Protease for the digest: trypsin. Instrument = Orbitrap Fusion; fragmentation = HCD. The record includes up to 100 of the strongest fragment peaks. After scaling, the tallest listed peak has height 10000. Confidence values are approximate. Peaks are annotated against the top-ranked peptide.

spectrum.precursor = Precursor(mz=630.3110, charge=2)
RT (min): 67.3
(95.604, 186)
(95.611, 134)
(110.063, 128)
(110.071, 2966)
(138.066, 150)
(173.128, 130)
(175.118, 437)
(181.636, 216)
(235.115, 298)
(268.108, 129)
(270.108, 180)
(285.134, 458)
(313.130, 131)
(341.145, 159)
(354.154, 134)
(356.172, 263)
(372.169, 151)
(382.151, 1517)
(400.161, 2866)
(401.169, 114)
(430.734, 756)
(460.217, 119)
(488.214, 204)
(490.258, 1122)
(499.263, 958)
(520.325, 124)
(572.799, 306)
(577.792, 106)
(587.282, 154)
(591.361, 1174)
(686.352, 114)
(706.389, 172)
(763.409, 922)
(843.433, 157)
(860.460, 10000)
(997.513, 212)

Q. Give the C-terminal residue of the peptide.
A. R, that is, arginine.

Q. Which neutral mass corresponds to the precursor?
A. The value is 1258.607 Da, the product of (m/z − 1.00728) and 2.

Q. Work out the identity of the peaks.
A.
y(1): 175.118
y(4): 520.325
y(5): 591.361
y(6): 706.389
y(7): 763.409
y(8): 860.460
y(8)++: 430.734
y(9): 997.513
y(9)++: 499.263
y(10)++: 572.799
b(3): 400.161
y(8)-NH3: 843.433
y(9)-H2O++: 490.258
b(3)-H2O: 382.151
a(3): 372.169
internal PGD: 270.108
internal FH: 285.134
internal PGDA: 341.145
internal PGDAF: 488.214
internal PGDAFV: 587.282
immonium H: 110.071

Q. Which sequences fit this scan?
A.
1. DFHPGDAFVVR: 0.99

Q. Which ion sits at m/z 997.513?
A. The ion observed at m/z 997.513 is y(9). It represents the last 9 residues (HPGDAFVVR), charge 1+.

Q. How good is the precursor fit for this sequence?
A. Taking 630.3120 as the calculated m/z, the error equals -1.6 ppm.